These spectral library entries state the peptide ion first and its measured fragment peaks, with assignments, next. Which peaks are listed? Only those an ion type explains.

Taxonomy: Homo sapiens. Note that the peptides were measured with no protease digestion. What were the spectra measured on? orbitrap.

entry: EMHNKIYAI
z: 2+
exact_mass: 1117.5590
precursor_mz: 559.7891
mz_array: [84.045, 84.082, 86.097, 102.055, 110.072, 132.102, 136.076, 203.139, 207.113, 233.096, 235.109, 243.145, 252.110, 356.229, 380.139, 380.203, 398.152, 494.180, 512.194, 622.280, 640.287, 735.360, 736.352, 753.369, 858.482, 916.424]
intensity_array: [7.6, 17.7, 93.6, 7.5, 63.0, 39.5, 100.0, 35.3, 19.3, 16.1, 24.0, 5.2, 6.5, 7.0, 12.0, 5.3, 11.3, 5.5, 9.1, 7.1, 8.6, 19.2, 5.9, 13.0, 18.0, 6.7]
assignment: ["imm. E-H2O", "imm. K-NH3", "imm. L/I", "a1", "imm. H", "y1", "imm. Y", "y2", "internal YA-CO", "a2", "internal YA", "internal NK", "internal HN", "internal NKI", "b3-H2O", "internal HNK", "b3", "b4-H2O", "b4", "b5-H2O", "b5", "b6-H2O", "b6-NH3", "b6", "y7", "b7"]
Assignment confidence: 99%

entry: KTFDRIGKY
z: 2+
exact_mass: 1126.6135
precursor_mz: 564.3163
mz_array: [84.081, 86.097, 101.108, 120.081, 136.076, 182.082, 212.139, 213.124, 230.151, 367.199, 492.245, 636.384, 751.411, 800.440, 818.451, 898.478, 946.552, 999.526, 1127.623]
intensity_array: [100.0, 9.8, 6.5, 10.6, 16.9, 11.9, 2.5, 2.5, 4.4, 2.1, 2.7, 11.0, 7.0, 2.0, 18.4, 42.4, 10.7, 60.1, 31.5]
assignment: ["imm. K-NH3", "imm. L/I", "a1", "imm. F", "imm. Y", "y1", "b2-H2O", "b2-NH3", "b2", "y3", "b4", "y5", "y6", "b7-H2O", "b7", "y7", "b8", "y8", "prec"]
Assignment confidence: 99%

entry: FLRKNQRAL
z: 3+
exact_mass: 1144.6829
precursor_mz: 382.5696
mz_array: [84.044, 84.082, 86.097, 112.087, 120.081, 132.102, 203.141, 233.165, 270.194, 359.240, 398.288, 487.299, 545.358, 601.346, 729.441, 868.509, 885.540, 981.597, 998.623, 1145.690]
intensity_array: [2.1, 6.8, 22.4, 1.1, 100.0, 3.5, 1.1, 8.1, 1.3, 2.2, 2.9, 9.0, 2.5, 3.7, 2.3, 6.9, 17.3, 10.5, 42.2, 21.1]
assignment: ["imm. Q-NH3", "imm. K-NH3", "imm. L/I", "imm. R-NH3", "imm. F", "y1", "y2", "a2", "internal LR", "y3", "internal LRK", "y4", "b4", "y5", "y6", "y7-NH3", "y7", "y8-NH3", "y8", "prec"]
Assignment confidence: 99%

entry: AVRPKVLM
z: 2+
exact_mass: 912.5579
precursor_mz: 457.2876
mz_array: [70.066, 72.082, 84.082, 86.097, 104.053, 143.118, 150.059, 263.143, 327.214, 552.363, 623.436, 651.432, 736.520, 764.516]
intensity_array: [54.2, 41.8, 43.4, 100.0, 12.4, 12.7, 24.3, 22.8, 14.7, 30.5, 29.9, 34.9, 71.4, 19.0]
assignment: ["imm. P", "imm. V", "imm. K-NH3", "imm. L/I", "imm. M", "a2", "y1", "y2", "b3", "b5", "a6", "b6", "a7", "b7"]
Assignment confidence: 99%